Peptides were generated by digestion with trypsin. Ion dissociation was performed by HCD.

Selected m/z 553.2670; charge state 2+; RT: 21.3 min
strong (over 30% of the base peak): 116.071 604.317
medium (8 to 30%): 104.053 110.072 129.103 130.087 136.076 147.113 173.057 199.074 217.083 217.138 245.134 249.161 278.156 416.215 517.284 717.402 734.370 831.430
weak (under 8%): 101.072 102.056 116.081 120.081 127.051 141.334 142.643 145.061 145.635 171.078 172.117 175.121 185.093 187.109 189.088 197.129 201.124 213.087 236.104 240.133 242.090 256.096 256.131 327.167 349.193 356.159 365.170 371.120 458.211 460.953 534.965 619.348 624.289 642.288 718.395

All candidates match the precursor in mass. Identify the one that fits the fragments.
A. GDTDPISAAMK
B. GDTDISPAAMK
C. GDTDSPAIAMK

B; GDTDISPAAMK.

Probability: 99%
Ions assigned: 604.32 y6+; 517.28 y5+; 717.40 y7+; 147.11 y1+; 173.06 b2+; 129.10 y1-H2O+; 104.05 imm M; 130.09 y1-NH3+; 278.16 y2+; 327.17 internal SPAA; 371.12 b4-H2O+; 256.10 b3-H2O+; 349.19 y3+; 145.06 a2+; 256.13 internal SPA